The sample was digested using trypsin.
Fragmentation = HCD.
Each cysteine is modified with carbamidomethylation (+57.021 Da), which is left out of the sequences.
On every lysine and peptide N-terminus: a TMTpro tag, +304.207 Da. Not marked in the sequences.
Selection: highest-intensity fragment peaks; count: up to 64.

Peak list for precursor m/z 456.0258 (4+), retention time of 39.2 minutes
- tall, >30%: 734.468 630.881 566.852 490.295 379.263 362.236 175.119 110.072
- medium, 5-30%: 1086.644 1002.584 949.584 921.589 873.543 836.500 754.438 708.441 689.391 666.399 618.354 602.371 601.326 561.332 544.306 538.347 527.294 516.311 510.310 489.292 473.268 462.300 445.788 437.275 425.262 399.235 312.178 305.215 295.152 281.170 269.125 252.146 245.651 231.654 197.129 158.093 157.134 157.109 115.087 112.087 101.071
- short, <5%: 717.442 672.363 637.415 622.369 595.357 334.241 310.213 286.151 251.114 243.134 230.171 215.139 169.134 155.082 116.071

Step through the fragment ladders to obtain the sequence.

For the precursor at m/z 456.0258 in charge state 4+, the neutral mass is 1820.074 Da.

y series, C-terminal end first, starting from the mass of water plus a proton (19.018):
y1 175.119: +156.101 = R
y2 312.178: +137.059 = H
y3 425.262: +113.084 = L/I
y4 538.347: +113.085 = L/I
y5 637.415: +99.068 = V
y6 734.468: +97.053 = P
Going from the last y ion to the whole peptide (MH+): 1086.61 = an unassigned stretch

The b ladder begins at 1.007 (a proton) and is read from the N-terminus:
b1 362.236: +361.229 = G with the terminal +304.21
b2 490.295: +128.059 = Q
b3 561.332: +71.037 = A
b4 618.354: +57.022 = G
b5 689.391: +71.037 = A

b 689.391 plus y 734.468 differs from the neutral mass plus two protons by 398.23 = an unassigned stretch

Putting the steps together: GQAGA[398.23]PVLLHR. This is not a full sequence. Any L could be I.

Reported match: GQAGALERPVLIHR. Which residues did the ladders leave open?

LER weighs 398.228, for the gap of 398.23.
Its calculated mass is 1820.071 Da, and the precursor gives 1820.074.

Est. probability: 0.99
Fragment assignments: b2 490.295, b1 362.236, y1 175.119, y11++ 630.881, y9++ 566.852, y6 734.468, immonium H 110.072, y8++ 510.310, y10++ 602.371, a2 462.300, y12++ 666.399, b4 618.354, y2 312.178, immonium Q 101.071, y3 425.262, y7++ 445.788, b4-NH3 601.326, b2-NH3 473.268, y2-NH3 295.152, cleaved tag 305.215, y4 538.347, b3 561.332, immonium R-NH3 112.087, y1-NH3 158.093, y8-NH3 1002.584, y7-NH3 873.543, int LER 399.235, b5 689.391, y7-NH3++ 437.275, y1-H2O 157.109, int PV 197.129, a1 334.241, int PVL 310.213, int PV-CO 169.134, b5-NH3 672.363, y6-NH3 717.442, int LE-CO 215.139, int LE 243.134, y5 637.415, int ER 286.151, y11-NH3++ 622.369